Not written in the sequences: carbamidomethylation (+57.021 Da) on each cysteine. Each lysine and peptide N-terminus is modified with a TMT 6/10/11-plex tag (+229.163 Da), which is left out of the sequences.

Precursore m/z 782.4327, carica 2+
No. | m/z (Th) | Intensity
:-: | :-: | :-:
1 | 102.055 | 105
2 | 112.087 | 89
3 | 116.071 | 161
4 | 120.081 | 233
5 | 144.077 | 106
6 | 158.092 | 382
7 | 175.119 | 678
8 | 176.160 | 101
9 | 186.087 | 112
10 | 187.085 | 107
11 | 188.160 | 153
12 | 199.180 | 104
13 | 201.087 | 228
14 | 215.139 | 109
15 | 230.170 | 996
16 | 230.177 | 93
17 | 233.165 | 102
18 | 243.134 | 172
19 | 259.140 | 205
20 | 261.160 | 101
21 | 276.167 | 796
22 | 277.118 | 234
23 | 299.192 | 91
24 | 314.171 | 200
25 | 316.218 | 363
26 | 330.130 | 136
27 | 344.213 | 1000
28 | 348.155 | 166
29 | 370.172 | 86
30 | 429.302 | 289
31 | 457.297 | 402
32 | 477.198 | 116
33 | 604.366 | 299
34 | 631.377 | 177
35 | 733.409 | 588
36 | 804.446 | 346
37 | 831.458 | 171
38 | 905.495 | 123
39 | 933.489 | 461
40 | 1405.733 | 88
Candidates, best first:
- NIFEAELLETR, firm
Theoretical neutral mass: 1562.8507 Da; Mass error: +0.1 ppm; Matched intensity: 89%; Bonds covered: 8 of 10; Protein's organism: Drosophila melanogaster; Measured neutral mass: 1562.851 Da; Order not fixed by the main ion series: L7-E9
Annotated peaks:
175.119 y(1)
276.167 y(2)
631.377 y(5)
831.458 y(7)
344.213 b(1)
457.297 b(2)
604.366 b(3)
733.409 b(4)
804.446 b(5)
933.489 b(6)
158.092 y(1)-NH3
259.140 y(2)-NH3
316.218 a(1)
429.302 a(2)
905.495 a(6)
201.087 internal EA
215.139 internal EL-CO
233.165 internal IF-CO
243.134 internal EL
261.160 internal IF
277.118 internal FE
314.171 internal AEL
330.130 internal EAE
348.155 internal FEA
477.198 internal FEAE
102.055 immonium E
112.087 immonium R-NH3
120.081 immonium F
230.170 intact tag

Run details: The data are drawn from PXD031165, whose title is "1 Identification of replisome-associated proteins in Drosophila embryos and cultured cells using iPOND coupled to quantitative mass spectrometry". Source organism: Drosophila melanogaster. Recorded for this sample: material: whole embryos; time: 3-5 h after egg laying (post-MZT); extract: iPOND streptavidin pull-down of EdU-labelled nascent chromatin; multiplexed conditions: EdU pulse and thymidine chase replicates. Proteolytic enzyme: trypsin. Fragmentation: HCD.